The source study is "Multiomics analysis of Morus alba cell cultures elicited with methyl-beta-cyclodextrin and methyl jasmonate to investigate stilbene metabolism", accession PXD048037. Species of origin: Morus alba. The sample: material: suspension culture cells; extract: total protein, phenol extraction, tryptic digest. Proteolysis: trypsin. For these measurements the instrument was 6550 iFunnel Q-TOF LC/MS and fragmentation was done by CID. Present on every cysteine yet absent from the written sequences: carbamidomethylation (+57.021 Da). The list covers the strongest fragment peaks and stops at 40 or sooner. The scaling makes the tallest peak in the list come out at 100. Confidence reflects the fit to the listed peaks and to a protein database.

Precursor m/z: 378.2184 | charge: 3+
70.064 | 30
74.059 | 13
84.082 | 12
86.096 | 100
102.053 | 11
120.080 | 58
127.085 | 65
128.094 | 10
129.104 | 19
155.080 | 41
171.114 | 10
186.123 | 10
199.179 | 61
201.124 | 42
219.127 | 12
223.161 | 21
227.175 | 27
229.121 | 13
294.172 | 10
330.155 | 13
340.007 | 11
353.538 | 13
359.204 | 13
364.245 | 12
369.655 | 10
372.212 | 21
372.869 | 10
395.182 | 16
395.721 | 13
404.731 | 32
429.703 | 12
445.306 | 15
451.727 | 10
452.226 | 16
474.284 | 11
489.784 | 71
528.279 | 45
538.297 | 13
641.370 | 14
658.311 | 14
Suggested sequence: GPGLFSEIGKK
How sure: favoured
Peak identities: 74.059: y(1)²⁺; 445.306: y(4); 223.161: y(4)²⁺; 404.731: y(7)²⁺; 489.784: y(9)²⁺; 155.080: b(2); 395.721: y(7)-H2O²⁺; 127.085: a(2); 372.212: prec-H2O³⁺; 171.114: internal GL; 186.123: internal GK; 70.064: P immonium; 84.082: K-NH3 immonium; 86.096: L/I immonium; 102.053: E immonium; 120.080: F immonium